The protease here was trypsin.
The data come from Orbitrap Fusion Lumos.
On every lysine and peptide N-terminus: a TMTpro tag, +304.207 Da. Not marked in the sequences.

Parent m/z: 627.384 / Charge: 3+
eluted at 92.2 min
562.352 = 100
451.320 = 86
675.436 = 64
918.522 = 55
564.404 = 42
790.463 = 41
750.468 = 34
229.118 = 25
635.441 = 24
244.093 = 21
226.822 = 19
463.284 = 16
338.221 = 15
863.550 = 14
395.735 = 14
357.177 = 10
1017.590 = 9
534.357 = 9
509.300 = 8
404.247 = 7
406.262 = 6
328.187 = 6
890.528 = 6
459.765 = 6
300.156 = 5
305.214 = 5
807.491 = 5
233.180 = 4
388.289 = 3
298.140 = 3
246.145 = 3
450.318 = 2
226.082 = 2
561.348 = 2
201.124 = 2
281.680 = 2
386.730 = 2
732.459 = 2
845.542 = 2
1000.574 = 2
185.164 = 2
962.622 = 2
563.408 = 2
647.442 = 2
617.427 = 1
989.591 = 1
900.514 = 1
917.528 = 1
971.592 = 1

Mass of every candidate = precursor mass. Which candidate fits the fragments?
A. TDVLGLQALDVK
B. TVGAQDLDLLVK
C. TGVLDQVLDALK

C fits best. Count the b and y ions that match: 3 for A, 3 for B and 13 for C.

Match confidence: very high
Matched peaks:
y(1) +K: 451.320
y(2) +L: 564.404
y(3) +A: 635.441
y(4) +D: 750.468
y(5) +L: 863.550
y(6) +V: 962.622
b(1) +T: 406.262
b(2) +G: 463.284
b(3) +V: 562.352
b(4) +L: 675.436
b(5) +D: 790.463
b(6) +Q: 918.522
b(7) +V: 1017.590
y(3)-H2O: 617.427
y(4)-H2O: 732.459
y(5)-H2O: 845.542
b(6)-H2O: 900.514
a(3): 534.357
a(4): 647.442
a(6): 890.528
a(7): 989.591
internal-LD-CO: 201.124
internal-LD: 229.118
internal-DQ: 244.093
internal-LDA: 300.156
internal-VLD: 328.187
internal-LDQ: 357.177
tag ion: 305.214